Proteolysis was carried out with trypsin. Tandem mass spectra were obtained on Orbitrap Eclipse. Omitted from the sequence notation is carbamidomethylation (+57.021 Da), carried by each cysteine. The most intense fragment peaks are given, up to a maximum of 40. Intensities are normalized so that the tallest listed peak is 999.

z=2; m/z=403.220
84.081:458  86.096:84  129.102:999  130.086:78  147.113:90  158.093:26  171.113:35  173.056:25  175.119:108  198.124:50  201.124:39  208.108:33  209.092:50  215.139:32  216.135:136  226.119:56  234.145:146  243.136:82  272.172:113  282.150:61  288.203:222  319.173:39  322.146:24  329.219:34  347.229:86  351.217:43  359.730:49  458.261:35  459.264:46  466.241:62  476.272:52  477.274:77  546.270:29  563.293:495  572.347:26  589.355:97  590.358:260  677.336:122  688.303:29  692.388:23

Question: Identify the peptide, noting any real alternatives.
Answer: KNPFSGR
Posterior probability: 0.99

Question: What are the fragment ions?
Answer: {"84.081": "Imm-K-NH3", "158.093": "y1-NH3", "175.119": "y1", "226.119": "b2-NH3", "282.150": "y5++", "319.173": "y3", "466.241": "y4", "546.270": "y5-NH3", "563.293": "y5", "677.336": "y6"}
Probable second peptide in the scan: KLSELSK/2 at m/z 402.75, with y1 147.113, y2 234.145, b3 329.219, y3 347.229, b4 458.261, y4 476.272